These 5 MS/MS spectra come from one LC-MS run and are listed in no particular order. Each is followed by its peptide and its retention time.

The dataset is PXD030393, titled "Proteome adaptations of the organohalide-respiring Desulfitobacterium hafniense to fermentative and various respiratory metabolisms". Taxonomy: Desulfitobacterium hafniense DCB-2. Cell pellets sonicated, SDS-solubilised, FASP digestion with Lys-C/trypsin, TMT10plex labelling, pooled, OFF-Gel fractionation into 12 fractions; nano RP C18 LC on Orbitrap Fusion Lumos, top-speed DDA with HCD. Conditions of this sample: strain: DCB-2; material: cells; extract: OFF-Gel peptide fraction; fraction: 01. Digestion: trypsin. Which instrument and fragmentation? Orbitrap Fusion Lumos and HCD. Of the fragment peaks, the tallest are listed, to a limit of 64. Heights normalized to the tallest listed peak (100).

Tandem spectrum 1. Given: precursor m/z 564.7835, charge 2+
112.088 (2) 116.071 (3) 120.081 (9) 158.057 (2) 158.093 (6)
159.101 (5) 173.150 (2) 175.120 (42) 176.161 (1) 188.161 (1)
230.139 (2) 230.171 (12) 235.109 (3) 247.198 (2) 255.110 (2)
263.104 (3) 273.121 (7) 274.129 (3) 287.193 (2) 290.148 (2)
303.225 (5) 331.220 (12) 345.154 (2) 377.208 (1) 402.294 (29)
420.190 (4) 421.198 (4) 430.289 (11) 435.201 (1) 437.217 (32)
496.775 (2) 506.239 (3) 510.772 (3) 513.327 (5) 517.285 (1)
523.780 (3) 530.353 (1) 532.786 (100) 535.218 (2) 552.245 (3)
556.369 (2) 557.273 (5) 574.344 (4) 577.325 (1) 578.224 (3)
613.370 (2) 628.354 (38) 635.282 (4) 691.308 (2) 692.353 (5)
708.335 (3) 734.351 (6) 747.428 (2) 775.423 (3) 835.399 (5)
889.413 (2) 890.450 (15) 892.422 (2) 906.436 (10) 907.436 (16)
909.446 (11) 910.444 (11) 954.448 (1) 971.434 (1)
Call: (tmt)-TVM(ox)DFDR
Confidence: very strong, 99%
Annotated peaks: 532.786 (precursor-CH4SO²⁺), 175.120 (y1), 628.354 (b4-CH4SO), 437.217 (y3), 402.294 (a2), 890.450 (b6-CH4SO), 230.171 (cleaved tag), 331.220 (b1), 430.289 (b2), 120.081 (imm F), 273.121 (y2-NH3), 158.093 (y1-NH3), 734.351 (y6-CH4SO), 303.225 (a1), 692.353 (b4), 513.327 (b3-CH4SO), 635.282 (y5-CH4SO), 420.190 (y3-NH3), 775.423 (b5-CH4SO), 552.245 (y4), 112.088 (imm R-NH3), 290.148 (y2), 535.218 (y4-NH3), 954.448 (b6), 577.325 (b3)
Eluted at 61.3 min

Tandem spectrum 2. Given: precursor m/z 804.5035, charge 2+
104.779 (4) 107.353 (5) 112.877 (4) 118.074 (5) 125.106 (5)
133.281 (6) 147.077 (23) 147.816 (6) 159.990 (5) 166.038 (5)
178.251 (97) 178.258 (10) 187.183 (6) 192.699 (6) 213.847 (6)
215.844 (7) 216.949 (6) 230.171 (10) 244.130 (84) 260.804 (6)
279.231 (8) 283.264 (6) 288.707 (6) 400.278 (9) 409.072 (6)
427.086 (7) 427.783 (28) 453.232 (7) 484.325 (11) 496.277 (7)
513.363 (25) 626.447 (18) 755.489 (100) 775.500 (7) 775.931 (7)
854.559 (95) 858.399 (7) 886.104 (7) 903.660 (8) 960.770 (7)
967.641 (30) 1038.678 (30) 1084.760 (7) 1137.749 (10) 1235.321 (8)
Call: (tmt)-VALLEVLAVGAVPQ
Confidence: very strong, 99%
Annotated peaks: 755.489 (b5), 854.559 (b6), 244.130 (y2), 967.641 (b7), 1038.678 (b8), 513.363 (b3), 147.077 (y1), 626.447 (b4), 230.171 (cleaved tag), 1137.749 (b9), 400.278 (b2)
Eluted at 131.8 min

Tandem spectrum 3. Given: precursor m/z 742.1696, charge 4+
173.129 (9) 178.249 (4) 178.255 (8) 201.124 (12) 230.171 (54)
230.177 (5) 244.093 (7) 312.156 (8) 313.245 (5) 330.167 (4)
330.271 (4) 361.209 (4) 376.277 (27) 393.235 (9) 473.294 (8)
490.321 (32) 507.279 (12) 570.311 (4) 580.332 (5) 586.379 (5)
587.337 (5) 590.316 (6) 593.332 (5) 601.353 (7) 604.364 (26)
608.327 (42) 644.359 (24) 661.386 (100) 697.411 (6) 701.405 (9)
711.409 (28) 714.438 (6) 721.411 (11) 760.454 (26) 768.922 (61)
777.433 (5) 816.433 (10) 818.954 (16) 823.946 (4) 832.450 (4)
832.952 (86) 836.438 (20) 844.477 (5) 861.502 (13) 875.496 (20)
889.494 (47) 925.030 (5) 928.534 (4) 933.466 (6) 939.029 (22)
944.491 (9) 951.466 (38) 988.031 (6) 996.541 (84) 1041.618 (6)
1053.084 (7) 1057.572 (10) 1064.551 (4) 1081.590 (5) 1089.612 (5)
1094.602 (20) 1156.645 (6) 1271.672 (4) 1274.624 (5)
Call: (tmt)-YNTIDDLK(tmt)DQIVDLTVGNNK(tmt)
Confidence: very strong, 99%
Annotated peaks: 661.386 (y4), 832.952 (b10²⁺), 996.541 (b13²⁺), 768.922 (b9²⁺), 230.171 (cleaved tag), 889.494 (b11²⁺), 608.327 (b3), 951.466 (b6), 490.321 (y2), 711.409 (b8²⁺), 376.277 (y1), 760.454 (y5), 604.364 (y3), 644.359 (y4-NH3), 939.029 (b12²⁺), 836.438 (b5), 1094.602 (b15-H2O²⁺), 861.502 (y6), 507.279 (b2), 201.124 (TV internal), 721.411 (b4), 173.129 (TV-CO internal), 701.405 (DDLK(tmt) internal), 393.235 (b1), 473.294 (y2-NH3), 312.156 (TID-H2O internal), 601.353 (K(tmt)DQ internal), 1053.084 (b14²⁺), 244.093 (DQ internal), 714.438 (LK(tmt)DQ internal), 590.316 (b3-H2O), 988.031 (b13-NH3²⁺), 586.379 (DLK(tmt) internal), 580.332 (a3), 1089.612 (y8), 844.477 (y6-NH3), 587.337 (y3-NH3), 823.946 (b10-H2O²⁺), 1064.551 (b7), 330.167 (TID internal)
Eluted at 118.7 min

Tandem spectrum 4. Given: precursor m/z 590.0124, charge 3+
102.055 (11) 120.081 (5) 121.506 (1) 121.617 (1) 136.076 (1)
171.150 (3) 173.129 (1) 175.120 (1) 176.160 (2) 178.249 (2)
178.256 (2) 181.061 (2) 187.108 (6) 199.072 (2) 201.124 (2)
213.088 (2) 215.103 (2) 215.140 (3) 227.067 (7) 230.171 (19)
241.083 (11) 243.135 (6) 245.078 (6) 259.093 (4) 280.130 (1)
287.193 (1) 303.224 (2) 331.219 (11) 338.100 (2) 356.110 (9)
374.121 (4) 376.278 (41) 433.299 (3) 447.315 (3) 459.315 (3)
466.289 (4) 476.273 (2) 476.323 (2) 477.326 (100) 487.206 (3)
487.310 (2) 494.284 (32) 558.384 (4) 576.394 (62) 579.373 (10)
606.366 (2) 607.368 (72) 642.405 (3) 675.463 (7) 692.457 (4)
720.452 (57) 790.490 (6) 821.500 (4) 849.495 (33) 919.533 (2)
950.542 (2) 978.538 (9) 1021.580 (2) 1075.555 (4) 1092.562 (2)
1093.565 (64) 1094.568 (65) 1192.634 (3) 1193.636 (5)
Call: (tmt)-TYLLEEDVVTK(tmt)
Confidence: very strong, 99%
Annotated peaks: 477.326 (y2), 607.368 (b3), 1094.568 (b7 13C), 1093.565 (b7), 576.394 (y3), 720.452 (b4), 376.278 (y1), 849.495 (b5), 494.284 (b2), 230.171 (cleaved tag), 331.219 (b1), 102.055 (imm E), 241.083 (EE-H2O internal), 579.373 (a3), 356.110 (EED-H2O internal), 978.538 (b6), 675.463 (y4), 227.067 (ED-H2O internal), 243.135 (LE internal), 187.108 (DV-CO internal), 790.490 (y5), 245.078 (ED internal), 1193.636 (b8 13C), 692.457 (a4), 466.289 (a2), 821.500 (a5), 259.093 (EE internal), 374.121 (EED internal), 558.384 (y3-H2O), 1075.555 (b7-H2O), 1192.634 (b8), 459.315 (y2-H2O), 487.206 (LEED internal), 215.140 (LE-CO internal), 476.273 (b2-H2O), 303.224 (a1), 201.124 (VT internal), 919.533 (y6), 215.103 (DV internal), 950.542 (a6), 173.129 (VT-CO internal), 136.076 (imm Y)
Eluted at 95.1 min

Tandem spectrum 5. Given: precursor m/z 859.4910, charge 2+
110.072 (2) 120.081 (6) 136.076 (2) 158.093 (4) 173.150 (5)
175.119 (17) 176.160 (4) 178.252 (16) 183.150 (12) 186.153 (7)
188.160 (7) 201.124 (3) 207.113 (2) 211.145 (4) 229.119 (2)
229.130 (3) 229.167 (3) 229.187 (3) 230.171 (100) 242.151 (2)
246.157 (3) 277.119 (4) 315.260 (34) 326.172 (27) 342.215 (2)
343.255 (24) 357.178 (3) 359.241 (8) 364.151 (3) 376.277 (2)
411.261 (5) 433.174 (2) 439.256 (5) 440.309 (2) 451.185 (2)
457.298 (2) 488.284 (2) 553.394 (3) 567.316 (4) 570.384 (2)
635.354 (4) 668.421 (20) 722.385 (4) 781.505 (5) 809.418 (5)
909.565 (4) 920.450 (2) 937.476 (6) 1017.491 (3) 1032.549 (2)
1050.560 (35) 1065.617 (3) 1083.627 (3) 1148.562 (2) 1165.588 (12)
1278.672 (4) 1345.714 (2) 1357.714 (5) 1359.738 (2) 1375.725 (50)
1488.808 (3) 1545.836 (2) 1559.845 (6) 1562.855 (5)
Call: (tmt)-LPIDIQSSFELAR
Confidence: very strong, 99%
Annotated peaks: 230.171 (cleaved tag), 1375.725 (y12), 1050.560 (y9), 315.260 (a1), 326.172 (PID internal), 343.255 (b1), 668.421 (b4), 175.119 (y1), 1165.588 (y10), 183.150 (PI-CO internal), 359.241 (y3), 120.081 (imm F), 937.476 (y8), 781.505 (b5), 809.418 (y7), 439.256 (PIDI internal), 1357.714 (y12-H2O), 722.385 (y6), 567.316 (PIDIQ internal), 1278.672 (y11), 909.565 (b6), 211.145 (PI internal), 277.119 (FE internal), 635.354 (y5), 158.093 (y1-NH3), 229.130 (y2-NH3), 201.124 (ID-CO internal), 357.178 (DIQ internal), 1065.617 (b8-H2O), 553.394 (b3), 1083.627 (b8), 246.157 (y2), 364.151 (SFE internal), 1032.549 (y9-H2O), 488.284 (y4), 920.450 (y8-NH3), 440.309 (b2), 1148.562 (y10-NH3), 229.119 (ID internal), 1359.738 (b10), 242.151 (IQ internal), 342.215 (y3-NH3), 451.185 (SSFE internal)
Eluted at 112.2 min